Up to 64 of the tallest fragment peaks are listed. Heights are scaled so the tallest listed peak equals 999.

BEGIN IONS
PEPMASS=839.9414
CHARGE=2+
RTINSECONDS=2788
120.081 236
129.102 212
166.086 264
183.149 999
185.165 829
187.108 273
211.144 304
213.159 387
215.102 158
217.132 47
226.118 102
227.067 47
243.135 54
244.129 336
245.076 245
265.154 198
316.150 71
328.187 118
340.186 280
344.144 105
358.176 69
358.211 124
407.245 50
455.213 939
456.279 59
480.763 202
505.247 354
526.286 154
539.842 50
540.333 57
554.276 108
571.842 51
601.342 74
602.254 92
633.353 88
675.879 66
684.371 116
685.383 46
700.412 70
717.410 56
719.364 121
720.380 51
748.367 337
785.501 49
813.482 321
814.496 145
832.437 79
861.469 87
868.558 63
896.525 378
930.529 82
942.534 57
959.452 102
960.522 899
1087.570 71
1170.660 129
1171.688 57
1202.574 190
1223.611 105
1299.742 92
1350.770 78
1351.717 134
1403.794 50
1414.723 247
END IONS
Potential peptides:
1. DQLKAYGALTENVTR (confidence 0.60)
Precursor neutral mass: 1677.868 Da
Peaks accounted for: b2-NH3 (227.07); y3-NH3 (358.21); b9++ (480.76); b6 (719.36); y7 (832.44); b9 (960.52)

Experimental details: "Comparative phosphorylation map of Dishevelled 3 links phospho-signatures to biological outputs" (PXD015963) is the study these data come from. The material is from Homo sapiens. The study maps phosphorylation of human DVL3 induced by eight kinases (CK1ε, NEK2, PLK1, CK2α, RIPK4, PKCδ, TTBK2, Aurora A) to link phospho-signatures to function. FLAG-DVL3 was overexpressed in HEK293T cells alone (two controls per experiment) or with one kinase in three independent experiments. Immunoprecipitated DVL3 was analysed both unenriched (site occupancy) and after TiO2 phosphopeptide enrichment. The sample: strain: HEK293T; material: cells, anti-FLAG immunoprecipitate (DVL3 gel band); genotype: FLAG-DVL3 overexpression; treatment: TTBK2 co-expression; extract: unenriched digest. The peptides come from proteins digested with trypsin. Acquisition details: instrument LTQ Orbitrap Elite, fragmentation HCD.